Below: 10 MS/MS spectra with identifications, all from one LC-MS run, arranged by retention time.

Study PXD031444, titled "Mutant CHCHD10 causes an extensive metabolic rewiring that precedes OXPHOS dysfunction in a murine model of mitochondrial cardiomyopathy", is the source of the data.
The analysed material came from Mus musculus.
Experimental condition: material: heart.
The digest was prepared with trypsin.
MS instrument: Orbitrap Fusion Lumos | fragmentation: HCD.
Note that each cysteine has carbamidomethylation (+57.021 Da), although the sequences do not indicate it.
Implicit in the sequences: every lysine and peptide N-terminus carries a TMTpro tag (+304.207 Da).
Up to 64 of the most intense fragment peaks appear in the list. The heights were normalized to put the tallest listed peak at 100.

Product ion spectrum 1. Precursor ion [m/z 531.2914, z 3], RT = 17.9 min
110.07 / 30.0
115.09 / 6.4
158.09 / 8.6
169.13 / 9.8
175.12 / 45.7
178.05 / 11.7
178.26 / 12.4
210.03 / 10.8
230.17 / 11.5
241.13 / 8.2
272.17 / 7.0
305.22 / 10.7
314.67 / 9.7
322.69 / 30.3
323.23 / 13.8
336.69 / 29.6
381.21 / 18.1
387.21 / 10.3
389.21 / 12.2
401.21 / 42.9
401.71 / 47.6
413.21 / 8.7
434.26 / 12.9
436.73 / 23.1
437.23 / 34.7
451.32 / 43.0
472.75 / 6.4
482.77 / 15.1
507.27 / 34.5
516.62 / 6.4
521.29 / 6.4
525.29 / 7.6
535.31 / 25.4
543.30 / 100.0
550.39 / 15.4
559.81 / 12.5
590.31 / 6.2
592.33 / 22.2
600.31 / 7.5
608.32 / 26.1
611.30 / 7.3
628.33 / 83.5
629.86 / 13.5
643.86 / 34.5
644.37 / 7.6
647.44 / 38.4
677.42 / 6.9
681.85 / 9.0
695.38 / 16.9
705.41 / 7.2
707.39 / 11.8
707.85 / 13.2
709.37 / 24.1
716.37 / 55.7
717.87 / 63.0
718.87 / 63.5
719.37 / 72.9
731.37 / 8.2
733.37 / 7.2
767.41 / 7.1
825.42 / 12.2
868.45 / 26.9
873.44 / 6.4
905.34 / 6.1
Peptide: SDTVTRPGPAMR
Conf.: confident, 99%
Precursor mass error: +3.2 ppm | Share of listed intensity explained: 32% | Backbone bonds with an ion: 7 of 11 | Protein: L-threonine aldolase (Tha1, Q6XPS7)
Labelled peaks:
175.12: y1
628.33: y6
314.67: y6(2+)
543.30: y10(2+)
507.27: b2
608.32: b3
707.39: b4
482.77: b6(2+)
559.81: b8(2+)
643.86: b10(2+)
158.09: y1-NH3
611.30: y6-NH3
767.41: y7-NH3
868.45: y8-NH3
590.31: b3-H2O
525.29: prec-H2O(3+)
305.22: whole tag

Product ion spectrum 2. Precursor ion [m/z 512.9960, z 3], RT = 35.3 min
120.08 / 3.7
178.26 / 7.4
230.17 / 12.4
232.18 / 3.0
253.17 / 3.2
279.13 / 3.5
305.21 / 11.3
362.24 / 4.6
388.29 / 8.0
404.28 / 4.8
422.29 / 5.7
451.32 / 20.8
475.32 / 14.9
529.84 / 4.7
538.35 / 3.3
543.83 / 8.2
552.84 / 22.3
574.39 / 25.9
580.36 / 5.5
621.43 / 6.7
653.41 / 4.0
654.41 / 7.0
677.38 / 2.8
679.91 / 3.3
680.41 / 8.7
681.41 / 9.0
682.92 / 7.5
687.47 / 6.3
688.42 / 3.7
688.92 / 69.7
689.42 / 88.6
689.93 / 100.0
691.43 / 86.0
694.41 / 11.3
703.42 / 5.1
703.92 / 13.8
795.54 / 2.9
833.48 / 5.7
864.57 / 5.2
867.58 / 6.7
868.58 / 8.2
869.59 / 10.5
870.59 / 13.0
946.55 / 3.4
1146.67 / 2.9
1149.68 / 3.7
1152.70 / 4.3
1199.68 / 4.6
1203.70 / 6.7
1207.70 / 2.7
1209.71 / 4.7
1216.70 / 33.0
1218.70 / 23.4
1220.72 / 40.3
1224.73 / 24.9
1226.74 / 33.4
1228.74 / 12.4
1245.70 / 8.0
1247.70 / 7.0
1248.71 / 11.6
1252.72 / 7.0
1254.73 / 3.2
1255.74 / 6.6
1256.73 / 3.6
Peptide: GLVLRNEK
Conf.: fairly confident, 90%
Precursor mass error: +1.1 ppm | Share of listed intensity explained: 14% | Backbone bonds with an ion: 7 of 7
Labelled peaks:
451.32: y1
580.36: y2
694.41: y3
362.24: b1
475.32: b2
574.39: b3
687.47: b4
422.29: b5(2+)
543.83: b7(2+)
677.38: y3-NH3
833.48: y4-NH3
305.21: whole tag

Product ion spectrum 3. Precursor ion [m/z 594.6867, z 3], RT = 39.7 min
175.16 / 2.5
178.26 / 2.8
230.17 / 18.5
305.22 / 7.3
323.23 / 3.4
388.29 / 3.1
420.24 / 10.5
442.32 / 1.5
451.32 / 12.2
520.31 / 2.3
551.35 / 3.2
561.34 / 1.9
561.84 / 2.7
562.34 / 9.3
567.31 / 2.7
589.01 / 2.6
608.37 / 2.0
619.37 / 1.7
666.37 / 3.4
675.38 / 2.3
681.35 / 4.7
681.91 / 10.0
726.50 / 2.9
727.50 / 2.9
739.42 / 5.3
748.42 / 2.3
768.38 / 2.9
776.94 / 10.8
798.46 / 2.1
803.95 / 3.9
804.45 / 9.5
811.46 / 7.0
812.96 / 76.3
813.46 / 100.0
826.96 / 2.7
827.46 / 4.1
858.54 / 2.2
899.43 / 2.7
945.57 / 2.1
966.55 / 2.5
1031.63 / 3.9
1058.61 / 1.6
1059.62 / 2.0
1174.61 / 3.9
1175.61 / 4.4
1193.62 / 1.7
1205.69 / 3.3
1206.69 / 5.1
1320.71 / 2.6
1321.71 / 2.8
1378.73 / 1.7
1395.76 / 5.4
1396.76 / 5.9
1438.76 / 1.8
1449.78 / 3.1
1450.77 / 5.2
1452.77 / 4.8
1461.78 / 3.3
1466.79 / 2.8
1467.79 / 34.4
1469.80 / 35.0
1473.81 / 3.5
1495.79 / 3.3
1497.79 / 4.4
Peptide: DFNSMKK
Conf.: fairly confident, 90%
Precursor mass error: +3.1 ppm | Share of listed intensity explained: 13% | Backbone bonds with an ion: 5 of 6 | Protein: Large ribosomal subunit protein uL3 (Rpl3, P27659)
Labelled peaks:
451.32: y1
442.32: y2(2+)
551.35: y4(2+)
608.37: y5(2+)
681.91: y6(2+)
420.24: b1
567.31: b2
681.35: b3
899.43: b5
666.37: b6(2+)
589.01: prec-NH3(3+)
305.22: whole tag

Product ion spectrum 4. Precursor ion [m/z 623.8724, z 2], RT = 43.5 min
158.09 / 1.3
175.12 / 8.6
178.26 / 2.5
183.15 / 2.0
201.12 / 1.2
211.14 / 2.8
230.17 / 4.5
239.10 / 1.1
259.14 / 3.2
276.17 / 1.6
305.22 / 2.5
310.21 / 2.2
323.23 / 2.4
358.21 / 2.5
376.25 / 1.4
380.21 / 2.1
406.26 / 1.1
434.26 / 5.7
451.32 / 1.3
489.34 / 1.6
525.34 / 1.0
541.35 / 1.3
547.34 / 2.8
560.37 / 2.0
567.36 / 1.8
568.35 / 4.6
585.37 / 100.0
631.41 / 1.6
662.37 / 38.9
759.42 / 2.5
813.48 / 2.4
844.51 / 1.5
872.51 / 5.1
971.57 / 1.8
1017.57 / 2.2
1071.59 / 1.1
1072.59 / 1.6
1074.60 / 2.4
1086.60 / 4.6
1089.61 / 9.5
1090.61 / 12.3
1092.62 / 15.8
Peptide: EIDPIVTR
Conf.: confident, 99%
Precursor mass error: +3.9 ppm | Share of listed intensity explained: 73% | Backbone bonds with an ion: 7 of 7 | Protein: Laminin subunit alpha-2 (Lama2, Q60675)
Labelled peaks:
175.12: y1
276.17: y2
585.37: y5
813.48: y7
434.26: b1
547.34: b2
662.37: b3
759.42: b4
872.51: b5
971.57: b6
158.09: y1-NH3
259.14: y2-NH3
358.21: y3-NH3
567.36: y5-H2O
568.35: y5-NH3
406.26: a1
844.51: a5
183.15: internal PI-CO
201.12: internal VT
211.14: internal PI
310.21: internal PIV
305.22: whole tag

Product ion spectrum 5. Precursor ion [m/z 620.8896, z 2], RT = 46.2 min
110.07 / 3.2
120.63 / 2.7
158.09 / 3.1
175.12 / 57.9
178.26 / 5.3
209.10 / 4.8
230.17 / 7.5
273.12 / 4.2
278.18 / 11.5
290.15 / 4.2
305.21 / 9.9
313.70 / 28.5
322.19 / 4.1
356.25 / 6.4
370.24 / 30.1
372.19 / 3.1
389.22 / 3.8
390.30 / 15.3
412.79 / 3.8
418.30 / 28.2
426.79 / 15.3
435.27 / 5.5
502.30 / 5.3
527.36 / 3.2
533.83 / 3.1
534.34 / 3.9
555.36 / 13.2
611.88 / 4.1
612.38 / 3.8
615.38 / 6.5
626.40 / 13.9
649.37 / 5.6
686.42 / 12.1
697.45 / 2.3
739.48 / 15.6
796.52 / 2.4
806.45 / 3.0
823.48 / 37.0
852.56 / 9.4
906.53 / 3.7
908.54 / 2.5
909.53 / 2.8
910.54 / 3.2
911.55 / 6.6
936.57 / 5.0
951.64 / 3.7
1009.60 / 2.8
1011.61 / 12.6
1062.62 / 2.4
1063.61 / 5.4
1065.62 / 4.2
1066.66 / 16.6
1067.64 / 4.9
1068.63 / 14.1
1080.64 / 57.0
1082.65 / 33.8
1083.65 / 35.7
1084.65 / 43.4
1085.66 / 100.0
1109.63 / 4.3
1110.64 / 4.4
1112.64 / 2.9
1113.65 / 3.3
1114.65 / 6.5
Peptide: IHALLVDR
Conf.: confident, 99%
Precursor mass error: +1.8 ppm | Share of listed intensity explained: 44% | Backbone bonds with an ion: 7 of 7 | Protein: Sarcalumenin (Srl, Q7TQ48)
Labelled peaks:
175.12: y1
290.15: y2
389.22: y3
502.30: y4
615.38: y5
686.42: y6
823.48: y7
418.30: b1
555.36: b2
626.40: b3
739.48: b4
370.24: b4(2+)
852.56: b5
426.79: b5(2+)
951.64: b6
1066.66: b7
533.83: b7(2+)
158.09: y1-NH3
273.12: y2-NH3
372.19: y3-NH3
806.45: y7-NH3
390.30: a1
527.36: a2
611.88: prec-H2O(2+)
612.38: prec-NH3(2+)
209.10: internal HA
322.19: internal HAL
435.27: internal HALL
110.07: immonium H
305.21: whole tag

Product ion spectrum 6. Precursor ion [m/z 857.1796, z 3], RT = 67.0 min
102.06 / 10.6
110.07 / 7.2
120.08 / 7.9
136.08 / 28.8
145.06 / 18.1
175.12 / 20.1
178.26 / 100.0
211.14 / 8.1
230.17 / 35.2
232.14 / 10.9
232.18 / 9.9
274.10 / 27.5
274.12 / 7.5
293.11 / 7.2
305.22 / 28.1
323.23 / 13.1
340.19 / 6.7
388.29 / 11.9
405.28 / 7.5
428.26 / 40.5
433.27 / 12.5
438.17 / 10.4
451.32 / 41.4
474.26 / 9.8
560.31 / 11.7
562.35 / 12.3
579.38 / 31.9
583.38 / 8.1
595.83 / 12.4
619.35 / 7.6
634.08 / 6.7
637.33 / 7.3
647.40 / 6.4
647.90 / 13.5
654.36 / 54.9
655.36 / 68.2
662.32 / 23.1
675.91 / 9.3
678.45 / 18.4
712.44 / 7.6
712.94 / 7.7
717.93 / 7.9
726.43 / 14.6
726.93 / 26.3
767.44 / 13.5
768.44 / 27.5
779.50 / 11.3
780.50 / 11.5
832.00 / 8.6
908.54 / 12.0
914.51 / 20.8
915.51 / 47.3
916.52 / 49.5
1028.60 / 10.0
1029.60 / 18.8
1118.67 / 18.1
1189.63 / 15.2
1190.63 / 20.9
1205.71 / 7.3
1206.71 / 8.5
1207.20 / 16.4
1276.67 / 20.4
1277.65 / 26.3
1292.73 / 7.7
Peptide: QWKIEGTPLETVQK
Conf.: confident, 99%
Precursor mass error: +2.8 ppm | Share of listed intensity explained: 20% | Backbone bonds with an ion: 10 of 13 | Protein: NADH dehydrogenase [ubiquinone] 1 beta subcomplex subunit 3 (Ndufb3, Q9CQZ6)
Labelled peaks:
451.32: y1
579.38: y2
678.45: y3
779.50: y4
908.54: y5
1118.67: y7
433.27: b1
619.35: b2
647.40: b5(2+)
675.91: b6(2+)
726.43: b7(2+)
562.35: y2-NH3
405.28: a1
102.06: immonium E
305.22: whole tag

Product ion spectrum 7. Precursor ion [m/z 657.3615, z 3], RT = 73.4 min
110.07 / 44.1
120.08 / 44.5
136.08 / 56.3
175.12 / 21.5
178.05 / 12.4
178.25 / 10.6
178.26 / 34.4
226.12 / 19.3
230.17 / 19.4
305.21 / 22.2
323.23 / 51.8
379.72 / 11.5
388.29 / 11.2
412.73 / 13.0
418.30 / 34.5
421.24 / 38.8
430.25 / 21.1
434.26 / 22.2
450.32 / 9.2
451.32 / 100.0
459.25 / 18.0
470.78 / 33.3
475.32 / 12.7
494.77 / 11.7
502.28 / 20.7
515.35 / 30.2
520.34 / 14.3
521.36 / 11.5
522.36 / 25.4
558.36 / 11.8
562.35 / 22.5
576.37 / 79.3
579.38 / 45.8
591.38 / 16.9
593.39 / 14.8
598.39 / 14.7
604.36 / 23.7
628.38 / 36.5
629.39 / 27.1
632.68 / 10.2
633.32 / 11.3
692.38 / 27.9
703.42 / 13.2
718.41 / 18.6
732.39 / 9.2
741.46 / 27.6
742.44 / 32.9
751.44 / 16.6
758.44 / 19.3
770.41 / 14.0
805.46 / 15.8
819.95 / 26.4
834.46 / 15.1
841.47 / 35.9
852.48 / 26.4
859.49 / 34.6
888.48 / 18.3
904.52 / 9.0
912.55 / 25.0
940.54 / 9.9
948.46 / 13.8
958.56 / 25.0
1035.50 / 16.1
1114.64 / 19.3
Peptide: LGTPQSNYLGM(+15.99)LVTR
Conf.: fairly confident, 90%
Precursor mass error: -0.0 ppm | Share of listed intensity explained: 23% | Backbone bonds with an ion: 6 of 14 | Protein: Peroxisomal acyl-coenzyme A oxidase 2 (Acox2, Q9QXD1)
Labelled peaks:
175.12: y1
692.38: y6
805.46: y7
418.30: b1
475.32: b2
576.37: b3
628.38: y6-CH4SO
741.46: y7-CH4SO
904.52: y8-CH4SO
558.36: b3-H2O
136.08: immonium Y
305.21: whole tag

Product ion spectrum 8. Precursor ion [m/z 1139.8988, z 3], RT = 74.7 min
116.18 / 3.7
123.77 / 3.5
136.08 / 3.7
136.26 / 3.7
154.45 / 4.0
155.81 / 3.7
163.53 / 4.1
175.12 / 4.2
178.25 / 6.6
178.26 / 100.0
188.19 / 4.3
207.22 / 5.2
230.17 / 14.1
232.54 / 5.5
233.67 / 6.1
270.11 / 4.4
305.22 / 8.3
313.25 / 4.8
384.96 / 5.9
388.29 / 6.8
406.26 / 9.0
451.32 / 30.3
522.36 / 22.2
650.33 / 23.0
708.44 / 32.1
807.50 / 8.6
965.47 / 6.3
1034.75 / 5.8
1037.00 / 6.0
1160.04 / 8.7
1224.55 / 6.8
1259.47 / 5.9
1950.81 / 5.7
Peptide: TEDWENSKTEEDMDEYVWAK
Conf.: confident, 99%
Precursor mass error: +6.0 ppm | Share of listed intensity explained: 43% | Backbone bonds with an ion: 9 of 19 | Protein: Small ribosomal subunit protein mS35 (Mrps35, Q8BJZ4)
Labelled peaks:
451.32: y1
522.36: y2
708.44: y3
807.50: y4
406.26: b1
650.33: b3
1037.00: b12(2+)
1160.04: b14(2+)
1224.55: b15(2+)
136.08: immonium Y
305.22: whole tag

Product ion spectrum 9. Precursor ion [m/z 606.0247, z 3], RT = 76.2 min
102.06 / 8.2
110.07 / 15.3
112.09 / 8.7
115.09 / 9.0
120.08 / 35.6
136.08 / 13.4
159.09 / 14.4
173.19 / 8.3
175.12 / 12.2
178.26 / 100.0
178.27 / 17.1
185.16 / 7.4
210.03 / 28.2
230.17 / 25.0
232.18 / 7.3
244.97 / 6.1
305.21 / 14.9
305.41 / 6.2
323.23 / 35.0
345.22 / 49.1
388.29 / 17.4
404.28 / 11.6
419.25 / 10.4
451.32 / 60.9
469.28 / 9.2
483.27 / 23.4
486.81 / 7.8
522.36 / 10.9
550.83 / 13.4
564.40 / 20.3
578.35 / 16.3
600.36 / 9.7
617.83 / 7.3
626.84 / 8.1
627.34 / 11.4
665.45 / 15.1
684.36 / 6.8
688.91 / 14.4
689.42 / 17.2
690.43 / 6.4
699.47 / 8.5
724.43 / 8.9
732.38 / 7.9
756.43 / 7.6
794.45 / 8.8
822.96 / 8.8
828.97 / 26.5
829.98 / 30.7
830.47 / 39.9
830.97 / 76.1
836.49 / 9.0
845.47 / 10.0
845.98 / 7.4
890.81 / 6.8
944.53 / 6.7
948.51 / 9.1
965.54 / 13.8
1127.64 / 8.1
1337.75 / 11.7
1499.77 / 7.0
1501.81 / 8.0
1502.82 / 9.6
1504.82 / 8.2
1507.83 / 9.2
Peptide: RLDFEWTLK
Conf.: confident, 99%
Precursor mass error: -1.0 ppm | Share of listed intensity explained: 30% | Backbone bonds with an ion: 5 of 8 | Protein: Polyunsaturated fatty acid lipoxygenase ALOX12 (Alox12, P39655)
Labelled peaks:
451.32: y1
564.40: y2
665.45: y3
1127.64: y6
345.22: b3(2+)
965.54: b5
483.27: b5(2+)
626.84: b7(2+)
1337.75: y8-H2O
948.51: b5-NH3
617.83: b7-H2O(2+)
102.06: immonium E
112.09: immonium R-NH3
120.08: immonium F
159.09: immonium W
305.21: whole tag
627.34: b7(2+) M+1

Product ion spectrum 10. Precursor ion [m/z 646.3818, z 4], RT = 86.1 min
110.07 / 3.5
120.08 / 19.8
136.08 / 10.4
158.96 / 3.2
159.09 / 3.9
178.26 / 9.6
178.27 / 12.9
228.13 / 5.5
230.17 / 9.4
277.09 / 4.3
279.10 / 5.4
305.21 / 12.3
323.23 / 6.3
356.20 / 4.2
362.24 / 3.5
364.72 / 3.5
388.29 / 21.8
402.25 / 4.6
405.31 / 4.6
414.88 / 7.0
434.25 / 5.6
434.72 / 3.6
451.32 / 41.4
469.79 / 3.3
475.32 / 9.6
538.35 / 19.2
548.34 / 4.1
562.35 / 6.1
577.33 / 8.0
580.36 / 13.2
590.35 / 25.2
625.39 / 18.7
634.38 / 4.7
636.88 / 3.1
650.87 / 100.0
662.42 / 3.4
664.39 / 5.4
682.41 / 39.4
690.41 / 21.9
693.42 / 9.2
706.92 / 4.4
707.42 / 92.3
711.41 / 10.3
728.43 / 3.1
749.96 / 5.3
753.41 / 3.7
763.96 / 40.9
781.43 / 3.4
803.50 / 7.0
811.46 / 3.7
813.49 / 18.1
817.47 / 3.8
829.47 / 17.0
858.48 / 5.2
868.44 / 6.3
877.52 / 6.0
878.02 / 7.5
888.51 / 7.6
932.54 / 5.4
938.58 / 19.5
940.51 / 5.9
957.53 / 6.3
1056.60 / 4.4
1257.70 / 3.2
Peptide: GIDYDKLIVQFGSSK
Conf.: confident, 99%
Precursor mass error: +1.7 ppm | Share of listed intensity explained: 69% | Backbone bonds with an ion: 14 of 14 | Protein: Tryptophan--tRNA ligase, cytoplasmic (Wars1, P32921)
Labelled peaks:
451.32: y1
538.35: y2
625.39: y3
682.41: y4
829.47: y5
957.53: y6
1056.60: y7
362.24: b1
475.32: b2
590.35: b3
753.41: b4
868.44: b5
650.87: b6(2+)
707.42: b7(2+)
763.96: b8(2+)
813.49: b9(2+)
877.52: b10(2+)
664.39: y4-H2O
811.46: y5-H2O
940.51: y6-NH3
562.35: a3
228.13: internal VQ
279.10: internal DY
548.34: internal DK
711.41: internal YDK
120.08: immonium F
136.08: immonium Y
305.21: whole tag
878.02: b10(2+) M+1